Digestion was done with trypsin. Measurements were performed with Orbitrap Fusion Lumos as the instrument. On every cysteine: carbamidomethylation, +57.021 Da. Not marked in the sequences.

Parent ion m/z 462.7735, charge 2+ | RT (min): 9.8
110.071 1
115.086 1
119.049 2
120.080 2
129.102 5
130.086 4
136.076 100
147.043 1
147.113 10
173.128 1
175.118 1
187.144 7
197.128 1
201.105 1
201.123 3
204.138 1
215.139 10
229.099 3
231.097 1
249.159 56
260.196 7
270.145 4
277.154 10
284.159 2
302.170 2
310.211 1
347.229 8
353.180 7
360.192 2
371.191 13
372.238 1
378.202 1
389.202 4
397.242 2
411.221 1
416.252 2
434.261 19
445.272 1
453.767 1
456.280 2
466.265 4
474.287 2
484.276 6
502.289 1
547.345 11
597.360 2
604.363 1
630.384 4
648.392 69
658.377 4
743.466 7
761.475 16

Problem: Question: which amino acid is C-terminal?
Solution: Lysine, K.

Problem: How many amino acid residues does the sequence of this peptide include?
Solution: The peptide has 8 residues.

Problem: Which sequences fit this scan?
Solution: YLTLSSIK
Estimated confidence: secure
Other contenders: none close

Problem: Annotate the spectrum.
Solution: 147.113 is y1; 260.196 is y2; 347.229 is y3; 434.261 is y4; 547.345 is y5; 648.392 is y6; 761.475 is y7; 277.154 is b2; 378.202 is b3; 129.102 is y1-18; 130.086 is y1-17; 416.252 is y4-18; 630.384 is y6-18; 743.466 is y7-18; 372.238 is y7-18^2; 360.192 is b3-18; 249.159 is a2; 453.767 is parent-18^2; 173.128 is int LS-28; 187.144 is int LT-28; 197.128 is int LT-18; 201.123 is int LS; 215.139 is int LT; 284.159 is int TLS-18; 302.170 is int TLS; 389.202 is int TLSS; 136.076 is immonium Y

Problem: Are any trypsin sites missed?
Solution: No, none.

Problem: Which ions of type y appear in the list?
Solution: y1, y2, y3, y4, y5, y6 and y7.

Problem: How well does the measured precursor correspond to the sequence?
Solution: Theory gives m/z 462.7737; the error is then -0.4 ppm.

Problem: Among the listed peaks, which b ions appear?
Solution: b2 and b3.